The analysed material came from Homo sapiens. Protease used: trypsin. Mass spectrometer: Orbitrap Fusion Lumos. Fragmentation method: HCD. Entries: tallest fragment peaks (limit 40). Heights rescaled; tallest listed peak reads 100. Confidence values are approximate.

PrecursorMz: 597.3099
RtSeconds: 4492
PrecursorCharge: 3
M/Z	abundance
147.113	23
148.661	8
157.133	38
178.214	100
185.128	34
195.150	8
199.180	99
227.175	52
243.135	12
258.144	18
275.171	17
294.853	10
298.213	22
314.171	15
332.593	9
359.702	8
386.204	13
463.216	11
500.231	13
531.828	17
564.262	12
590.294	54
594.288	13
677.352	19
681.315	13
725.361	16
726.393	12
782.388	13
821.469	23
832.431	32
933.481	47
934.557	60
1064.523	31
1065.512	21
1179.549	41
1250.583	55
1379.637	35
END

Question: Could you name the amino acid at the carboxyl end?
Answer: The residue is lysine (K).

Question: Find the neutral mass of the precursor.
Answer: Mass (neutral) 1788.908 Da, computed as (m/z − 1.00728) × 3.

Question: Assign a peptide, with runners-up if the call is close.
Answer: ILALEADMTK[GG]WEQK
How sure: 99%

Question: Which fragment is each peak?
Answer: y1 at 147.113, int(LA-CO) at 157.133, int(LA) at 185.128, a2 at 199.180, b2 at 227.175, int(LE) at 243.135, y2-NH3 at 258.144, y2 at 275.171, b3 at 298.213, int(ALE) at 314.171, y3-H2O at 386.204, y4 at 590.294, y10-H2O 2+ at 681.315, y5 at 832.431, y6 at 933.481, y7 at 1064.523, y8 at 1179.549, y9 at 1250.583, y10 at 1379.637